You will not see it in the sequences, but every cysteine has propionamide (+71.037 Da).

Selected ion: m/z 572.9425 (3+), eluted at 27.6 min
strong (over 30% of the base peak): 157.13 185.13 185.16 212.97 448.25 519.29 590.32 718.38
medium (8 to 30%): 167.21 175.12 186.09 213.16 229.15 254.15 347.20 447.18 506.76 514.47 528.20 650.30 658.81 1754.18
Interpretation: ALSEPGNGSDAGAAATTAR
Posterior probability: 90%
Precursor error: -1.0 ppm
Share of listed intensity explained: 71%
Bonds covered: 8 of 18
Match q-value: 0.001
Protein: Short-chain specific acyl-CoA dehydrogenase, mitochondrial (ACADS, Q3ZBF6)
Position in protein: 153-171
Protein's organism: Bos taurus
Cleavage: one end was not made by the enzyme
Residues whose order the peaks leave open: A1-L2, S3-E4, P5-A11, G12-A13, T17-A18
What each peak is:
157.13	a2
175.12	y1
185.13	b2
254.15	b3-H2O
347.20	y3
448.25	y4
519.29	y5
528.20	int(PGNGSD)
590.32	y6
650.30	y15-NH3²⁺
658.81	y15²⁺
718.38	y8

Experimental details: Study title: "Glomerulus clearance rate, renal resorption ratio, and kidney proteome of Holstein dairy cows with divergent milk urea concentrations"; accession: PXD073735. The sample is from Bos taurus. Sample conditions: strain: German Holstein; material: kidney cortex and medulla; medium: total mixed ration, 15% crude protein. Digestion of the proteins employed trypsin. Source instrument: Q Exactive HF.